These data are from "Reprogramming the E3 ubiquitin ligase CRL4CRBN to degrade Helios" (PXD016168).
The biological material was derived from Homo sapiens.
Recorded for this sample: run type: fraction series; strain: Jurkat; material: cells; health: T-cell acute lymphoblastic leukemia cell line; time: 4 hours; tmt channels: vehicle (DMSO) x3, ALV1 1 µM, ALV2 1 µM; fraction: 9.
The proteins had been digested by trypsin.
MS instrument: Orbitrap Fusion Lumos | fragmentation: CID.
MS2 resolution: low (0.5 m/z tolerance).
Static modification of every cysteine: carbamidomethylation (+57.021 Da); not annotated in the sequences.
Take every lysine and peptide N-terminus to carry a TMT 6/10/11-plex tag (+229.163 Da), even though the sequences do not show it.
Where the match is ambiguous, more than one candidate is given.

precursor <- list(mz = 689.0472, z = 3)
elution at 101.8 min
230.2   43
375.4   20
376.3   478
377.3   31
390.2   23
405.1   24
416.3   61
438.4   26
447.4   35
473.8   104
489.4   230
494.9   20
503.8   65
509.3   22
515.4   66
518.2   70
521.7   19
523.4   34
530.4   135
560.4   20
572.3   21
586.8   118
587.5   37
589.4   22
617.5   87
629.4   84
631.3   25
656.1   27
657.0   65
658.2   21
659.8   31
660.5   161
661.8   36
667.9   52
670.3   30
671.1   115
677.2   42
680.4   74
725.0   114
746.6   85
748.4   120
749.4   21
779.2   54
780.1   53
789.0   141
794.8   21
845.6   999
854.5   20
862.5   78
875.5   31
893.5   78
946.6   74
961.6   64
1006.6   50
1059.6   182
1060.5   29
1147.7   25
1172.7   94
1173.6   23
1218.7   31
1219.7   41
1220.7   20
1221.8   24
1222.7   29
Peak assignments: 845.6 b13²⁺ | 376.3 y1 | 489.4 y2 | 1059.6 b8 | 660.5 b4 or b10²⁺ | 789.0 b12²⁺ | 530.4 b8²⁺ | 586.8 b9²⁺ or y8-H2O²⁺ | 725.0 b11²⁺ | 473.8 b7²⁺ | 1172.7 b9 | 617.5 y3 | 746.6 y4 | 893.5 y5 | 946.6 b7 | 1006.6 y6 | 447.4 y5²⁺ | 377.3 y1 iso1 | 1060.5 b8 iso1 | 1173.6 b9 iso1 | 589.4 b3
Proposed sequence: ETEATNAILM(+15.99)EQIK
How sure: 0.99
Alternatives: -
Chemical formula: C83[13C]8H155N19[15N]2O30S | Precursor error: +0.9 ppm | Share of listed intensity explained: 64% | Bonds covered: 8 of 13 | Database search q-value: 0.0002 | Protein: GRIP and coiled-coil domain-containing protein 2 (GCC2, Q8IWJ2) | Species: Homo sapiens | Measured neutral mass: 2064.120 Da | Order taken from the database: E1-E3, A4-A7